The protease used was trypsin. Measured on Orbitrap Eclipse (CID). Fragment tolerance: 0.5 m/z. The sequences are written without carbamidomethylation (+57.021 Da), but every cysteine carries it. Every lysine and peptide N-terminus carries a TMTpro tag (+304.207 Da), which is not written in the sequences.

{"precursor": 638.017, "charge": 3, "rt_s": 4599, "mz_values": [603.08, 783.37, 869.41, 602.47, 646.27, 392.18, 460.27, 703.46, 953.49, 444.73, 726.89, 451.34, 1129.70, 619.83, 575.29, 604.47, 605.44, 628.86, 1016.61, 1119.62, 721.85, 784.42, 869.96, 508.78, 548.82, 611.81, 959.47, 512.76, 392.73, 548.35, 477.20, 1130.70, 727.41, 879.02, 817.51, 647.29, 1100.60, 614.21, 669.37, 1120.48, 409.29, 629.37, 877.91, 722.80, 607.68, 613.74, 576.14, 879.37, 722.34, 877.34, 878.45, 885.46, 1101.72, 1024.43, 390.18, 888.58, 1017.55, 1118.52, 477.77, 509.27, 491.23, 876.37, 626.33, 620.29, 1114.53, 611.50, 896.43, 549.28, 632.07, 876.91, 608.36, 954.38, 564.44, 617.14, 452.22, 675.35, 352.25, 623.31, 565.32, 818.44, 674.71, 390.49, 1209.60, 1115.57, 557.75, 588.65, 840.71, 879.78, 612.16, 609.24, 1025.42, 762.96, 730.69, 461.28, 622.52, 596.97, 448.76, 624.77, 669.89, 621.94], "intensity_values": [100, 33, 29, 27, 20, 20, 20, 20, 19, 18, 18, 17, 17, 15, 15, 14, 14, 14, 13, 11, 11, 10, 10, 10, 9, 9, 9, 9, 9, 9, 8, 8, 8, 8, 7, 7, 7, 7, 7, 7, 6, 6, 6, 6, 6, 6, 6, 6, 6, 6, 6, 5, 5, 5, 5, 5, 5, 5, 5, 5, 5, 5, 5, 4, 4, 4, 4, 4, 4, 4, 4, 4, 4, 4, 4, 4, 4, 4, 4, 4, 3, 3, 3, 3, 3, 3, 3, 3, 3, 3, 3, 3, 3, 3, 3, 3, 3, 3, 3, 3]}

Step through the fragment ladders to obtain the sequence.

Precursor record: m/z 638.017 | charge 3+ | neutral mass 1911.029 Da.

y-ion ladder, read starting at the C-terminus, from H2O plus a proton (19.018):
y? 460.27: +441.25 = an unassigned stretch
y? 575.29: +115.02 = D
y? 646.27: +70.98 = A
y? 783.37: +137.10 = H
y? 896.43: +113.06 = L/I
y? 953.49: +57.06 = G
y? 1024.43: +70.94 = A
y? 1209.60: +185.17 = maybe A + N, or G + Q; order not shown
Subtracting the last y ion from MH+: 702.44 = an unassigned stretch

b-ion ladder, read starting at the N-terminus, from a single proton (1.007):
b1 491.23: +490.22 = W with the terminal +304.21
b2 604.47: +113.24 = L/I
b3 703.46: +98.99 = V
b4 817.51: +114.05 = N
b5 888.58: +71.07 = A
b6 959.47: +70.89 = A
b7 1016.61: +57.14 = G
b8 1129.70: +113.09 = L/I

That gives WLVNAAGLHAD[gap 441.25]; these steps do not settle the rest. Read L as L or I.

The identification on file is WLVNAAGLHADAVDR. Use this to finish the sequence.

441.25: AVDR, 441.234 by calculation
Whole peptide: calculated 1911.029 Da, measured 1911.029.

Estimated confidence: very high
Fragment assignments: 392.18 = y7++, 444.73 = b5++, 448.76 = y8++, 460.27 = y4, 461.28 = y4 isotope, 477.20 = y9++, 491.23 = b1, 508.78 = b7++, 512.76 = y10++, 548.35 = y11++, 575.29 = y5, 576.14 = y5 isotope, 604.47 = b2, 646.27 = y6, 647.29 = y6 isotope, 669.37 = b10++, 703.46 = b3, 726.89 = b11++, 783.37 = y7, 784.42 = y7 isotope, 817.51 = b4, 818.44 = b4 isotope, 869.41 = b14++, 888.58 = b5, 896.43 = y8, 953.49 = y9, 954.38 = y9 isotope, 959.47 = b6, 1016.61 = b7, 1017.55 = b7 isotope, 1024.43 = y10, 1025.42 = y10 isotope, 1129.70 = b8, 1130.70 = b8 isotope, 1209.60 = y12